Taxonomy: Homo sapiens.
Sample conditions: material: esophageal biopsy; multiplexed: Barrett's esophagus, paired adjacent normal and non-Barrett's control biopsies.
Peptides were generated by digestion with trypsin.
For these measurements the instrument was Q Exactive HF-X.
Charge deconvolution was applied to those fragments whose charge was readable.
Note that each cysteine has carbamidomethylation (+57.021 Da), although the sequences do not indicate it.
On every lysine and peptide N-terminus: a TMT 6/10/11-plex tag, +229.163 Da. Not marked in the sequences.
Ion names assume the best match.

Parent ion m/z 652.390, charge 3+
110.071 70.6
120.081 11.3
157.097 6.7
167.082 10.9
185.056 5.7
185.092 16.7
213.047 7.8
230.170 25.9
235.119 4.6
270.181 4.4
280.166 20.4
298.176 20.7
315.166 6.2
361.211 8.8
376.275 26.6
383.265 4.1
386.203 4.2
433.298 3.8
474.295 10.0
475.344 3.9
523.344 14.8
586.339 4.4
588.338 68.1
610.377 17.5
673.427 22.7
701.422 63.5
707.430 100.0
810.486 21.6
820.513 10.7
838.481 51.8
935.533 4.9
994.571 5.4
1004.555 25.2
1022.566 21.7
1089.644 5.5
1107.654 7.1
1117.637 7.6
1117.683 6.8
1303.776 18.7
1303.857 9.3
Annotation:
mz,ion
376.275,y1
523.344,y2
610.377,y3
707.430,y4
820.513,y5
1117.683,y8
361.211,b1
474.295,b2
588.338,b3
701.422,b4
838.481,b5
935.533,b6
1022.566,b7
1004.555,b7-H2O
1117.637,b8-H2O
673.427,a4
810.486,a5
994.571,a7
157.097,internal PS-CO
167.082,internal PS-H2O
185.092,internal PS
235.119,internal HP
280.166,internal PSL-H2O
298.176,internal PSL
110.071,immonium H
120.081,immonium F
230.170,cleaved tag
Sequence: MLNIHPSLLPSFK (prob. 99%)
Formula: C86[13C]8H153N19[15N]2O21S | Calculated monoisotopic mass: 1954.1480 Da | Matched intensity: 89% | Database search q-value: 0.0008 | Measured neutral mass: 1954.148 Da | Order not fixed by the main ion series: none